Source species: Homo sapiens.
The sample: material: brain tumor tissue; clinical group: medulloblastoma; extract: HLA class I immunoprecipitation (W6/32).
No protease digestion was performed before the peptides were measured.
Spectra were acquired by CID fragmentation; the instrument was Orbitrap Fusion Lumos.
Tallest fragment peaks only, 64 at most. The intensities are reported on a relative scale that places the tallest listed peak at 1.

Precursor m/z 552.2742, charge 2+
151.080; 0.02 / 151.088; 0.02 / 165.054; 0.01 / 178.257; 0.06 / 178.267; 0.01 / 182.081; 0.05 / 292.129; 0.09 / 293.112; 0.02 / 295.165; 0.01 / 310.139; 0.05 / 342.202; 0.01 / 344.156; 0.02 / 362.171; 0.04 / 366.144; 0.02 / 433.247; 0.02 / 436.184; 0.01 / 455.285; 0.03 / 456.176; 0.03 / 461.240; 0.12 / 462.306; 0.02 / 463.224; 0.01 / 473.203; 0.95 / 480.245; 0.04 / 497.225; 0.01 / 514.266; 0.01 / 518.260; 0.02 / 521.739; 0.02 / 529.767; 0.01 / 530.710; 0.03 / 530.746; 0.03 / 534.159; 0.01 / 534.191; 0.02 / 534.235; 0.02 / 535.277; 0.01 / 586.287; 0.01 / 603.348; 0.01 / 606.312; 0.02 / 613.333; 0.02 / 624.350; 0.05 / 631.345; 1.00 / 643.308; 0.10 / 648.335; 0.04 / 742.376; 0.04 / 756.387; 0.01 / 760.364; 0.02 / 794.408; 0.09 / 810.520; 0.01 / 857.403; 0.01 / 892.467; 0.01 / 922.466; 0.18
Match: FVDVGLYQY (prob. 0.99)
Modifications: none; Elemental formula: C54H74N10O15; Calculated mass: 1102.5335 Da; Cleavages seen: 7 of 8; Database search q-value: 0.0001; Protein match: Fibrocystin-L (PKHD1L1, Q86WI1); Position in protein: 473-481; Species: Homo sapiens
Explained peaks:
  631.345 b6
  473.203 y3
  922.466 b8
  461.240 b4
  643.308 y5
  292.129 y2-H2O
  794.408 b7
  182.081 y1
  310.139 y2
  362.171 b3
  742.376 y6
  456.176 y3-NH3
  613.333 b6-H2O
  293.112 y2-NH3
  433.247 a4
  344.156 b3-H2O
  518.260 b5
  603.348 a6
  586.287 y4
  857.403 y7